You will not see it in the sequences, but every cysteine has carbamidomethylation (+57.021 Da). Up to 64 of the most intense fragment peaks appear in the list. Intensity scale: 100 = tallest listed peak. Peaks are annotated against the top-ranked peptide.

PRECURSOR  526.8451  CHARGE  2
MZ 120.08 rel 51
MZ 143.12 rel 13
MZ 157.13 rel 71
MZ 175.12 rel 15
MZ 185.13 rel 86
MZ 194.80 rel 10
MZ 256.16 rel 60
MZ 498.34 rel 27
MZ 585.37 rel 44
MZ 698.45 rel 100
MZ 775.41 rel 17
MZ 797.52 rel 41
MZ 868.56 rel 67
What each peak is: 157.13 is a2, 175.12 is y1, 185.13 is b2, 256.16 is b3, 498.34 is y4, 585.37 is y5, 698.45 is y6, 797.52 is y7, 868.56 is y8
Match: ALAVLSPLLR (99%)
Explained intensity: 85%; Cleavages seen: 6 of 9; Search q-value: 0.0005; Protein's organism: Caenorhabditis elegans; Neutral mass: 1051.676 Da

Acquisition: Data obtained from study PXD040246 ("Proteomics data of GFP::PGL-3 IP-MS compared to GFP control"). Sample from Caenorhabditis elegans. The sample: material: embryos; treatment: heat stress (26 °C); extract: GFP-Trap immunoprecipitation. enzyme=trypsin. Fragmentation by HCD; spectra measured on Orbitrap Exploris 480.